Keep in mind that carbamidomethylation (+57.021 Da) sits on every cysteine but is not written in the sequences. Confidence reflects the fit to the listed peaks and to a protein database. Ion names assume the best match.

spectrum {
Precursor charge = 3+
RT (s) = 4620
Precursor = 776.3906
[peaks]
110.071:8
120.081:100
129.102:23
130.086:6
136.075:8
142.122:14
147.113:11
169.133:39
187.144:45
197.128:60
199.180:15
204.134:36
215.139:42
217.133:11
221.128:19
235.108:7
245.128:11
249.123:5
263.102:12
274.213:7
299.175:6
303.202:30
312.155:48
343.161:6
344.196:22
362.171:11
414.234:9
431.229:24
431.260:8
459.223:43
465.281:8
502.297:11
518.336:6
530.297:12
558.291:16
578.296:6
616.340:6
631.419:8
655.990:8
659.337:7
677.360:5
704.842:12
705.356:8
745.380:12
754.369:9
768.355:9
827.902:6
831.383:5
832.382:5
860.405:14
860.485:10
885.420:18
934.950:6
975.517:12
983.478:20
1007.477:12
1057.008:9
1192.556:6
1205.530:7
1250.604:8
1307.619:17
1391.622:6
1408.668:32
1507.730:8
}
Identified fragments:
m/z 120.081: immonium F
m/z 129.102: y1-H2O
m/z 130.086: y1-NH3
m/z 147.113: y1
m/z 187.144: a2
m/z 197.128: b2-H2O
m/z 204.134: y2
m/z 215.139: b2
m/z 217.133: internal FP-CO
m/z 221.128: internal TF-CO
m/z 235.108: internal DF-CO
m/z 245.128: internal FP
m/z 249.123: internal TF
m/z 263.102: internal DF
m/z 303.202: y3
m/z 312.155: internal PVD
m/z 344.196: b3-H2O
m/z 362.171: internal VDF
m/z 414.234: y4-NH3
m/z 431.260: y4
m/z 459.223: internal FPVD
m/z 502.297: y5
m/z 558.291: internal PVDFV
m/z 616.340: y6
m/z 655.990: y18 3+
m/z 659.337: internal PVDFVT
m/z 704.842: y13 2+
m/z 745.380: y7
m/z 754.369: y14 2+
m/z 827.902: y15 2+
m/z 860.405: y8
m/z 885.420: y16 2+
m/z 934.950: y17 2+
m/z 983.478: y18 2+
m/z 1007.477: y9
m/z 1057.008: y19 2+
m/z 1250.604: y11
m/z 1307.619: y12
m/z 1408.668: y13
m/z 1507.730: y14
Shortlist:
  ITFPVDFVTGDKFDENAQVGK | near certain
Formula: C106H159N25O34
Precursor error: +0.8 ppm
Share of listed intensity explained: 77%
Backbone bonds with an ion: 18 of 20
Protein match: Phosphoglycerate kinase 2 (PGK2, P07205)
Position in protein: 280-300
Species: Homo sapiens

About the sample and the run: The sample is from Homo sapiens. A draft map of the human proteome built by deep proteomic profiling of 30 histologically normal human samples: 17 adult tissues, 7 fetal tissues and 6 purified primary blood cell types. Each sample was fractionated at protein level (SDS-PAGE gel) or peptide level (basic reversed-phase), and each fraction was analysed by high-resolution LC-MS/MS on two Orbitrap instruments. Recorded for this sample: clinical group: histologically normal; time: adult; material: testis; extract: basic reversed-phase peptide fractionation; method: basic reversed-phase fractionation, LTQ Orbitrap Elite; fraction: 20. The peptides result from digestion with trypsin. Ion dissociation was performed by HCD.